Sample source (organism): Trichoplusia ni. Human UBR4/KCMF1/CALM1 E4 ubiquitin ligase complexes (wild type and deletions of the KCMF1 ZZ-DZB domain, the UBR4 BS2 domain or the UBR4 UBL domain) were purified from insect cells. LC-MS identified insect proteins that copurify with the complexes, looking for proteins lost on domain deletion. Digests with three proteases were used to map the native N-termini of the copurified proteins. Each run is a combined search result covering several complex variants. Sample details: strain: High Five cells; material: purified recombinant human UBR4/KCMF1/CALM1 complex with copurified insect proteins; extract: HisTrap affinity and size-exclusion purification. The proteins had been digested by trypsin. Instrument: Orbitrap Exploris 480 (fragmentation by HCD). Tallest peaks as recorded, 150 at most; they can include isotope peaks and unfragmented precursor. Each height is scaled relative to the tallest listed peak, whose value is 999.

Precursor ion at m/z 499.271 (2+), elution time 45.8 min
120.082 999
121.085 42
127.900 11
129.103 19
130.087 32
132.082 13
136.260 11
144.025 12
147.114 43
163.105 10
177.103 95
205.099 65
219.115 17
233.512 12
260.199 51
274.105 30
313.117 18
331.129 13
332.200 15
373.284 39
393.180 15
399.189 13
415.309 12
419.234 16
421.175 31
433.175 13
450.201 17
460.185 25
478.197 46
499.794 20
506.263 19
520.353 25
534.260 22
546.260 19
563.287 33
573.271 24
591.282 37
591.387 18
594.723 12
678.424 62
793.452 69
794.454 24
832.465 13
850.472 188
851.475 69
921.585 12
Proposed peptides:
1. FGN(+0.98)SAFIIK [0.99]
PTMs: deamidation on N3 | Formula: C48H72N10O13 | Theoretical neutral mass: 996.5280 Da | Bond coverage: 8 of 8 | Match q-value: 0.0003 | Neutral mass: 996.527 Da | Order not fixed by the main ion series: none
Interpreted peaks: 120.082 -> F immonium, 850.472 -> y8, 177.103 -> a2, 793.452 -> y7, 851.475 -> y8 isotope, 205.099 -> b2, 678.424 -> y6, 260.199 -> y2, 478.197 -> b5, 147.114 -> y1, 121.085 -> F immonium isotope, 373.284 -> y3, 130.087 -> y1-NH3, 421.175 -> int(N(+0.98)SAF), 274.105 -> int(N(+0.98)SA), 520.353 -> y4, 460.185 -> b5-H2O, 794.454 -> y7 isotope, 129.103 -> y1-H2O, 591.387 -> y5, 450.201 -> a5, 219.115 -> int(AF), 419.234 -> int(SAFI), 332.200 -> int(AFI), 331.129 -> int(GN(+0.98)SA), 832.465 -> y8-H2O